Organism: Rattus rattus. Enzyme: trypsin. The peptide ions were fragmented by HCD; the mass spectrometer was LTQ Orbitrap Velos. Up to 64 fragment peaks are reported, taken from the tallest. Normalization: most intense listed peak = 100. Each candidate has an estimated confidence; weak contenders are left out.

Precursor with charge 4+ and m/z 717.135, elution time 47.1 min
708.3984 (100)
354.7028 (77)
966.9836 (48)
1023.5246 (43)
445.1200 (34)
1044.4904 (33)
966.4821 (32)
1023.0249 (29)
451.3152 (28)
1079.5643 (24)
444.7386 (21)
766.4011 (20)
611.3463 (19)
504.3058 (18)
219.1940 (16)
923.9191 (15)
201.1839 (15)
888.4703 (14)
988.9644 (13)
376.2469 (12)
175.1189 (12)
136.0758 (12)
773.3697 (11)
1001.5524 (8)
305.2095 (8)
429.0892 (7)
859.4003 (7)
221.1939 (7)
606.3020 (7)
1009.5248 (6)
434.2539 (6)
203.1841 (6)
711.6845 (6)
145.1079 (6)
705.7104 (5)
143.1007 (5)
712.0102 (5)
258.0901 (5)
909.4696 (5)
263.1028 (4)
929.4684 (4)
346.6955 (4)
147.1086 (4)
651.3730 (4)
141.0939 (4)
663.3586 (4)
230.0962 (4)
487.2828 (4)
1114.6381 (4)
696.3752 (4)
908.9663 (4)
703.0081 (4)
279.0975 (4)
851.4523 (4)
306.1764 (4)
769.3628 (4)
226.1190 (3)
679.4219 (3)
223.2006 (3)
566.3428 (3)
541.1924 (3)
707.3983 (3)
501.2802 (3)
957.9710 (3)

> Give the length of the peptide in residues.
Its length is 16 residues.

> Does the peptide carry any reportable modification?
Yes. Present: an iTRAQ 8-plex tag on the N-terminus, an iTRAQ 8-plex tag on K9, carbamidomethylation on C15 and an iTRAQ 8-plex tag on K16.

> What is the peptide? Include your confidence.
[+304.2054]-AQFDYDPQK[+304.2054]DDLIPC[+57.0215]K[+304.2054] [99%]

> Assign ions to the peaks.
708.3984 y3
354.7028 y3^2
966.9836 b11^2 isotope
1023.5246 b12^2 isotope
1044.4904 b6
966.4821 b11^2
1023.0249 b12^2
451.3152 y1
1079.5643 b13^2
766.4011 b4
611.3463 y2
504.3058 b2
888.4703 int(PQK[+304.2054]DD)
376.2469 b1
136.0758 imm. Y
1001.5524 int(PQK[+304.2054]DDL)
305.2095 whole tag
258.0901 int(PC[+57.0215])
909.4696 b10^2 isotope
263.1028 int(FD)
929.4684 b5
651.3730 b3
663.3586 int(K[+304.2054]DD)
230.0962 int(PC[+57.0215]-CO)
487.2828 b2-NH3
908.9663 b10^2
279.0975 int(DY)
851.4523 b9^2
306.1764 y2^2
226.1190 int(PQ)
541.1924 int(FDYD)
957.9710 b11-NH3^2

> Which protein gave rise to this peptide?
55 kDa erythrocyte membrane protein (Mpp1, Q6F6B2, Rattus norvegicus), residues 166 to 181 (not unique: other genes encoding it, 1).

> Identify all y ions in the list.
y1, y2 and y3.

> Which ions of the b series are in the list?
b1, b2, b3, b4, b5, b6, b9, b10, b11, b12 and b13.

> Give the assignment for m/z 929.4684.
m/z: 929.4684 | Ion: b5 | Description: the first 5 residues (AQFDY), charge 1+